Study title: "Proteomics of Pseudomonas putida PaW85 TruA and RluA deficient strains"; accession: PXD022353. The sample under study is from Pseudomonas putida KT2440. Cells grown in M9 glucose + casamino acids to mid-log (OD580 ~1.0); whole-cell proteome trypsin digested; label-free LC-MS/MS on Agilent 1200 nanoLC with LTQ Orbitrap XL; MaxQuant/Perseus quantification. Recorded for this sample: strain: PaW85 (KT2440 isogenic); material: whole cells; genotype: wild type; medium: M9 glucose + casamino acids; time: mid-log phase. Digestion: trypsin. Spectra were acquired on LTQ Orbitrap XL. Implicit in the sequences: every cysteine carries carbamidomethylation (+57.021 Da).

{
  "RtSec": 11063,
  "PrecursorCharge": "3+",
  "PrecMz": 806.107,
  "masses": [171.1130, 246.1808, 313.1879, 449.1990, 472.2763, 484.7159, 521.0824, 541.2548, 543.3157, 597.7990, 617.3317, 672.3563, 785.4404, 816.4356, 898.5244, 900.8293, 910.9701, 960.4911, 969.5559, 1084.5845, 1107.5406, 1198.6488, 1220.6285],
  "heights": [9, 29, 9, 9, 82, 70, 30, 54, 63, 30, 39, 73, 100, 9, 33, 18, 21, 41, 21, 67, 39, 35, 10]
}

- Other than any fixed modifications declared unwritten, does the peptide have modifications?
  No modifications to list.

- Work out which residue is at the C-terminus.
  It is lysine (K).

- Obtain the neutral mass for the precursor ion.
  Result 2415.299 Da; calc: (m/z − 1.00728) × 3.

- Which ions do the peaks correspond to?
  b_2 (171.1130) | y_2 (246.1808) | int. NVV (313.1879) | y_4 (472.2763) | y_5 (543.3157) | b_12²⁺ (617.3317) | y_6 (672.3563) | y_7 (785.4404) | b_16²⁺ (816.4356) | y_8 (898.5244) | y_17²⁺ (910.9701) | y_9 (969.5559) | y_10 (1084.5845)

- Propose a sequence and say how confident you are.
  GILNVVHGDKEAVDALIEAPEVK
Certainty: very high

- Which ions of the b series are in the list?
  b2, b12 and b16.

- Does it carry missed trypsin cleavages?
  The peptide has 1, after K10.

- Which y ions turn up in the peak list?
  y2, y4, y5, y6, y7, y8, y9, y10 and y17.

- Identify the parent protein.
  methylmalonate-semialdehyde dehydrogenase (CoA acylating) (mmsA-I, Q88Q97), residues 196 to 218.